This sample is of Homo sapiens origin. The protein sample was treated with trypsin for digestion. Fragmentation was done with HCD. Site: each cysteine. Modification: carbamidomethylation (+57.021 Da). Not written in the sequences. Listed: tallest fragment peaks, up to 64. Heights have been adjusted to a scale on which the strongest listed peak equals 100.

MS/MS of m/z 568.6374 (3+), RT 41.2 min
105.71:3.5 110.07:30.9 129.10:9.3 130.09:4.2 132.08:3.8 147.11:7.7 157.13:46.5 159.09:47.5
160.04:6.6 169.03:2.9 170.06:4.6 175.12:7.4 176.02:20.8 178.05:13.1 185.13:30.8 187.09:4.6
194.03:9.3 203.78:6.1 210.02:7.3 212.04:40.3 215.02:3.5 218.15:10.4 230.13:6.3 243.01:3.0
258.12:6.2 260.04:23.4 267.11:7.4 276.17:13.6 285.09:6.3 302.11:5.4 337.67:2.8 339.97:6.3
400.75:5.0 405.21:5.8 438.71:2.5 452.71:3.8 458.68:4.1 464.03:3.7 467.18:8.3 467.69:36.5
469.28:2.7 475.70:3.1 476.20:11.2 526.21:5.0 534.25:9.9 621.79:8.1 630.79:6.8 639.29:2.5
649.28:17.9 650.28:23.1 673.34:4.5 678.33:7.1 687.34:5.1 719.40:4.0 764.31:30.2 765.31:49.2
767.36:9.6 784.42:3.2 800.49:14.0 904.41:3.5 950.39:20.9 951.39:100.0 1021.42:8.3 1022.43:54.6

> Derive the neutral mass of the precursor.
By the relation M = (m/z − 1.00728) × 3, M is 1702.890 Da.

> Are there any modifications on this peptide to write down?
No, nothing to report.

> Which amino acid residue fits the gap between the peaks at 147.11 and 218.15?
The two peaks differ by 71.04; this matches alanine (A), residue mass 71.04.

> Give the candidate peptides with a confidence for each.
#1 HEMQIQHPTASLIAK 99%

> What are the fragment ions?
110.07,H immonium
129.10,y1-H2O+
130.09,y1-NH3+
147.11,y1+
218.15,y2+
267.11,b2+
400.75,y8++
452.71,b7++
469.28,y9++
526.21,b4+
621.79,b11-H2O++
630.79,b11++
639.29,b5+
678.33,b12-H2O++
687.34,b12++
719.40,y13++
767.36,b6+
800.49,y8+
904.41,b7+

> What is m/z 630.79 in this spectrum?
Ion b11++ is the peak at m/z 630.79: the first 11 residues (HEMQIQHPTAS), charge 2+.